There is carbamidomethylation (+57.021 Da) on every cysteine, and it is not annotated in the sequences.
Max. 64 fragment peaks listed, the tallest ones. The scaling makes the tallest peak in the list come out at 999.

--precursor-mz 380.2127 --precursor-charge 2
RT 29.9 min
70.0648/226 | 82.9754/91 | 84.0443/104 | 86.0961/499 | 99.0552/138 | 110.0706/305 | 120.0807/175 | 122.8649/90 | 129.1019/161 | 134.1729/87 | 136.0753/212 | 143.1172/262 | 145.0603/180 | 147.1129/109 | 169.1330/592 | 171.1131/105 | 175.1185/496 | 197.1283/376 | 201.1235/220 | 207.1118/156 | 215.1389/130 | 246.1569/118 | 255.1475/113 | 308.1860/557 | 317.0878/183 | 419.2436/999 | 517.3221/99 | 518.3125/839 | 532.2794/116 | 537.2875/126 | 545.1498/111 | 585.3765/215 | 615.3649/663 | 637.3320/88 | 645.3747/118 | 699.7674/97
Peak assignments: P immonium 70.0648, L/I immonium 86.0961, b2 145.0603, internal PV-CO 169.1330, y1 175.1185, internal PV 197.1283, y5^2 308.1860, y3 419.2436, y4 518.3125, y5 615.3649
Candidate sequences:
- GSPVLMR (strong)
Mods: none
Chemical formula: C32H58N10O9S
Intensity explained: 59%
Protein match: Flap endonuclease 1 (FEN1, P39748)
Residues: 186-192
Specificity: one end was not made by the enzyme
Order not shown by the fragments: G1-S2, L5-M6

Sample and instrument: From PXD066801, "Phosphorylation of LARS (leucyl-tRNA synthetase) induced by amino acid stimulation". The sample was obtained from Homo sapiens. Experimental condition: strain: HEK293T; material: cells; genotype: overexpression of FLAG-tagged LARS; extract: anti-FLAG affinity purification, in-gel digest of LARS band. Proteins were subjected to digestion with trypsin. Spectrometer: Orbitrap Eclipse.